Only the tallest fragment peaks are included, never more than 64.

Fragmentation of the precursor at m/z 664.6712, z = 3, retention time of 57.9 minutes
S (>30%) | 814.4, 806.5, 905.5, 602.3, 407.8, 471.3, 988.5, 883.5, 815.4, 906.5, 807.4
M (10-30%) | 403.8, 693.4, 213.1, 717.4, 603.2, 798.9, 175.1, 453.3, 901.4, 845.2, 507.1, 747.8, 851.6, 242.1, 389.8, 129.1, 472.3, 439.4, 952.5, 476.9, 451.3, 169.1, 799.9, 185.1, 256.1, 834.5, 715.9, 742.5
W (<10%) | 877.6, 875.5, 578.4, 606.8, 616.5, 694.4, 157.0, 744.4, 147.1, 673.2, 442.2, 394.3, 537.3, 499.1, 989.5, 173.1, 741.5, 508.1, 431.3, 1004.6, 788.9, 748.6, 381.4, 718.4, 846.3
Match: AGQHIADLVVSSPDMPAQR [99%]
Precursor mass error: +1.2 ppm; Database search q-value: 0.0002; Observed mass: 1990.992 Da
Peak identities:
- 814.4: y7+
- 806.5: b8+
- 905.5: b9+
- 602.3: y5+
- 407.8: y7++
- 471.3: y4+
- 988.5: y9+
- 815.4: y7+ iso1
- 906.5: b9+ iso1
- 807.4: b8+ iso1
- 403.8: b8++
- 693.4: b7+
- 717.4: y6+
- 603.2: y5+ iso1
- 175.1: y1+
- 453.3: b9++ or y4-H2O+
- 901.4: y8+
- 507.1: b5+
- 129.1: b2+
- 472.3: y4+ iso1
- 451.3: y8++
- 578.4: b6+
- 694.4: b7+ iso1
- 394.3: b4+
- 537.3: b11-H2O++
- 989.5: y9+ iso1
- 508.1: b5+ iso1
- 1004.6: b10+
- 718.4: y6+ iso1

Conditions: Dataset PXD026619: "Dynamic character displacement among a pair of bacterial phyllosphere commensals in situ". Species in the dataset: Rhizobium sp. Leaf68 and Sphingomonas sp. Leaf257. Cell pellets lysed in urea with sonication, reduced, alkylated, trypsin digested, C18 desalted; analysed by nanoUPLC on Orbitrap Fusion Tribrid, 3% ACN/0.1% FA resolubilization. Cleaved with trypsin. The measurements used Orbitrap Fusion as the mass spectrometer and HCD for fragmentation. Fragment masses are of low resolution, good to about 0.5 m/z.